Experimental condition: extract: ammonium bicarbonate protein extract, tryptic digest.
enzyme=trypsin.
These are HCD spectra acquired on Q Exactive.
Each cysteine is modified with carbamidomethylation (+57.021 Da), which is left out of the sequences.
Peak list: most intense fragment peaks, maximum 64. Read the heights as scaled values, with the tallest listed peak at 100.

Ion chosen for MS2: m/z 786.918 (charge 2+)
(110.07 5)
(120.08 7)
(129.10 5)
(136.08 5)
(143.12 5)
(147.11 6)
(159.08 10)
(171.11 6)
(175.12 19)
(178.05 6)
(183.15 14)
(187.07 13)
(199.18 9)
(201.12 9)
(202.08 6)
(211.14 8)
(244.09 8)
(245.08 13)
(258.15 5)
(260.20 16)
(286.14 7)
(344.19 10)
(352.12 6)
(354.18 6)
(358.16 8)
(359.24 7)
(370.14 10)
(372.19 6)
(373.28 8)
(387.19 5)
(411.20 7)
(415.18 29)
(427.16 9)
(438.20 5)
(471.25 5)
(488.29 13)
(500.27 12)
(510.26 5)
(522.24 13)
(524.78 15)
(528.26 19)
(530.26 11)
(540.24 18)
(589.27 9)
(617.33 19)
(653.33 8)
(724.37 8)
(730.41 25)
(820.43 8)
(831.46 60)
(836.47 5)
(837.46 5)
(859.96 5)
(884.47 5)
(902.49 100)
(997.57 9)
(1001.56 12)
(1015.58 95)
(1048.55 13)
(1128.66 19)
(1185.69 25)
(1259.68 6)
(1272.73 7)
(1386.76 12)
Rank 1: GEGGSGLLATIEEAIR
Reliability: 99%
Mods: none; Theoretical neutral mass: 1571.8155 Da; Backbone bonds with an ion: 13 of 15; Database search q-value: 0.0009; Measured neutral mass: 1571.821 Da; Order not fixed by the main ion series: G1-E2, A14-I15
Annotated peaks: 175.12 = y1+; 359.24 = y3+; 488.29 = y4+; 617.33 = y5+; 730.41 = y6+; 831.46 = y7+; 902.49 = y8+; 1015.58 = y9+; 1128.66 = y10+; 1185.69 = y11+; 1272.73 = y12+; 1386.76 = y14+; 187.07 = b2+; 244.09 = b3+; 471.25 = y4-NH3+; 997.57 = y9-H2O+; 370.14 = b5-H2O+; 427.16 = b6-H2O+; 540.24 = b7-H2O+; 653.33 = b8-H2O+; 724.37 = b9-H2O+; 159.08 = a2+; 143.12 = GL-CO internal; 171.11 = GL internal; 202.08 = GGS internal; 258.15 = SGL internal